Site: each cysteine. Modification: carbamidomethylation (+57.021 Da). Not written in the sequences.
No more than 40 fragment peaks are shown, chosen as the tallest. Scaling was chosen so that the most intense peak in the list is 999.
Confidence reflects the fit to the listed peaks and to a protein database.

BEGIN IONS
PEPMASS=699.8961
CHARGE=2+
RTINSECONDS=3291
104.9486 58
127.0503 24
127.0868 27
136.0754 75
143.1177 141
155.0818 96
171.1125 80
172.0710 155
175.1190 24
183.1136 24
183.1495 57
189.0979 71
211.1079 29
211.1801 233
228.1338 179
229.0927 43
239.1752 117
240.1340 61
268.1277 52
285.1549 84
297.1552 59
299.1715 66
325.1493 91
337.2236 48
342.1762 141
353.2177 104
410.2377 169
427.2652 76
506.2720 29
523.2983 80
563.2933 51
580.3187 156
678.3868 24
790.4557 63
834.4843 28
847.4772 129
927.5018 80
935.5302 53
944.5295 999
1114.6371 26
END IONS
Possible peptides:
  GLNGLPGPIGPPGPR (confidence 99%)
Elemental formula: C63H103N19O17
Monoisotopic mass: 1397.7779 Da
Error: -0.2 ppm
Backbone bonds with an ion: 9 of 14
Precursor neutral mass: 1397.778 Da
Termini: one end was not made by the enzyme
Peaks accounted for:
m/z 127.09: internal PG-CO
m/z 143.12: a2
m/z 155.08: internal PG
m/z 171.11: b2
m/z 172.07: internal NG
m/z 175.12: y1
m/z 228.13: internal LN
m/z 268.13: b3-NH3
m/z 285.15: b3
m/z 325.15: b4-NH3
m/z 342.18: b4
m/z 506.27: y5-NH3
m/z 523.30: y5
m/z 563.29: y6-NH3
m/z 580.32: y6
m/z 790.46: y8
m/z 847.48: y9
m/z 927.50: y10-NH3
m/z 944.53: y10
m/z 1114.64: y12

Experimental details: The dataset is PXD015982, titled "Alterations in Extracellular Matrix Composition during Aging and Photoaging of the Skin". Origin (species): Homo sapiens. Cryo-milled skin was extracted step-wise into a cellular fraction (NaCl/CHAPS), a soluble ECM fraction (chaotrope) and an insoluble ECM fraction (CNBr digest). Each fraction was digested by FASP with trypsin and analysed by nanoLC C18 120-min gradient on an LTQ Orbitrap Velos with top-20 CID. Conditions of this sample: material: skin, inner arm (sun-protected); extract: insoluble ECM fraction (CNBr digest). The peptides result from digestion with trypsin. Acquired on LTQ Orbitrap Velos with HCD.